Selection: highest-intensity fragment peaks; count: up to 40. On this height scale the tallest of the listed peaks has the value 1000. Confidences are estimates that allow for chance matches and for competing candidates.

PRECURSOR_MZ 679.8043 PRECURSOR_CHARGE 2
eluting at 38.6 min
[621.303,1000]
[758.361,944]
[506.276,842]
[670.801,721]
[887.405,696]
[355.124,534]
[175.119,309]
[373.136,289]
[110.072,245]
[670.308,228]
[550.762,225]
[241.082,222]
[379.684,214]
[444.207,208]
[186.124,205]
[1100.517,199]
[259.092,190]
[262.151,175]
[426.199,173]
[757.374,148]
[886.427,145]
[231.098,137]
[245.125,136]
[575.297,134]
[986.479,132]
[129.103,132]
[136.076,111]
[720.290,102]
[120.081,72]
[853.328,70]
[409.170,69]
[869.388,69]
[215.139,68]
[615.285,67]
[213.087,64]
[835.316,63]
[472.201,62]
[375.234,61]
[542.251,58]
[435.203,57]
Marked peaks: 110.072 is Imm-H, 175.119 is y1, 231.098 is a2, 241.082 is b2-H2O, 245.125 is y2-NH3, 259.092 is b2, 262.151 is y2, 355.124 is b3-H2O, 373.136 is b3, 375.234 is y3, 379.684 is y6^2, 435.203 is y7-H2O^2, 444.207 is y7^2, 472.201 is b4, 506.276 is y4, 542.251 is y9-NH3^2, 550.762 is y9^2, 615.285 is y10^2, 621.303 is y5, 670.801 is precursor-H2O^2, 720.290 is b6-H2O, 758.361 is y6, 835.316 is b7-H2O, 853.328 is b7, 869.388 is y7-H2O, 887.405 is y7, 986.479 is y8, 1100.517 is y9
Sequence: EENVEHN[+0.9840]MISR
Confidence: near certain, 99%
Next best: nothing close
Theoretical neutral mass: 1357.5932 Da; Error: +0.6 ppm; Matched intensity: 84%; From protein: Probable helicase senataxin (SETX, Q7Z333); Location: 2238-2248; Organism: Homo sapiens; Neutral mass: 1357.594 Da

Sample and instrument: The sample was sourced from Homo sapiens. Fragmented using HCD.